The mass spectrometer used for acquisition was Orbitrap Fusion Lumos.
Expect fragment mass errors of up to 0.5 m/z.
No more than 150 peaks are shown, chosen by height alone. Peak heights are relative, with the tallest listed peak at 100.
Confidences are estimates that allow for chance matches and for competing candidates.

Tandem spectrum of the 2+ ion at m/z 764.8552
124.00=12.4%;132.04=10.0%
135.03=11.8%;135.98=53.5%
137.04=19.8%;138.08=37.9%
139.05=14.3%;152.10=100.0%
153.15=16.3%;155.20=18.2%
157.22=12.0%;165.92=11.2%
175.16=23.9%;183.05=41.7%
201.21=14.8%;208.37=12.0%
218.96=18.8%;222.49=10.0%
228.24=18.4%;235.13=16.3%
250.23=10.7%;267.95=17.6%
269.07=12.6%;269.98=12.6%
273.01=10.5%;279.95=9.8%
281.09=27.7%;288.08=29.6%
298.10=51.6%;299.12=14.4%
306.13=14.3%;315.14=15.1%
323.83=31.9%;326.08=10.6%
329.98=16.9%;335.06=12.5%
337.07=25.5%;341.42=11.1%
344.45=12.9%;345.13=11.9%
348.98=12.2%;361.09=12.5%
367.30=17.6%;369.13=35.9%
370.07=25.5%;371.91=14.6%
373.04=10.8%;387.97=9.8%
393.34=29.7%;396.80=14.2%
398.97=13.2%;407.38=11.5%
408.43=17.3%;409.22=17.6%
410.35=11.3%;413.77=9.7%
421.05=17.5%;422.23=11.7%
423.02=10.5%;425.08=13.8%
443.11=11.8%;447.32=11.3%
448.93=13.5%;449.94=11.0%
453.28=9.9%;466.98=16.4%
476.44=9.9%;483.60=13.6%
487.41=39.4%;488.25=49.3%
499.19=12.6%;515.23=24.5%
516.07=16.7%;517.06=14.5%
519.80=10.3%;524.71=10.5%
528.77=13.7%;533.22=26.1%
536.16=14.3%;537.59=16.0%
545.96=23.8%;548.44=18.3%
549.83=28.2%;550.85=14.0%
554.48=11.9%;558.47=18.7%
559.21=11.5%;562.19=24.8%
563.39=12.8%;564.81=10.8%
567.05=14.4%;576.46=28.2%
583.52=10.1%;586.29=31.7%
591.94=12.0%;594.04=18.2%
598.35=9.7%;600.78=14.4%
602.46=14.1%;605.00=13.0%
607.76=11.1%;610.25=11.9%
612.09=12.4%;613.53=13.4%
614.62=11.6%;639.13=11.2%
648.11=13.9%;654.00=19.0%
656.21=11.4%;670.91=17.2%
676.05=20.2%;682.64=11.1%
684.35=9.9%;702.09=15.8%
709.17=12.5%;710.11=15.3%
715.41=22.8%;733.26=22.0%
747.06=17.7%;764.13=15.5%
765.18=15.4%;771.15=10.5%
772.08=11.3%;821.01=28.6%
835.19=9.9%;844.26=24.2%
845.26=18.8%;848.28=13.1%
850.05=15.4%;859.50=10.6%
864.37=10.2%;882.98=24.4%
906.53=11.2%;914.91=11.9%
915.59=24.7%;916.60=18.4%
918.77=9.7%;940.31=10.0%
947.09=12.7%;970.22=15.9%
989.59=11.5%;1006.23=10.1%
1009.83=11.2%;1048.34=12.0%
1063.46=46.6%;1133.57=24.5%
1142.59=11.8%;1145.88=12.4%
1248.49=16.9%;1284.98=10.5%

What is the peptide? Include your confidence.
{"S[Phospho]LDAFAEEVGAALR": 0.99}

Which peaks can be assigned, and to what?
175.16	y(1)
183.05	b(2)-H3PO4
281.09	b(2)
288.08	y(2)
298.10	b(3)-H3PO4
369.13	b(4)-H3PO4
487.41	y(5)
586.29	y(6)
715.41	y(7)
915.59	y(9)
916.60	y(9) isotope
1133.57	y(11)
1248.49	y(12)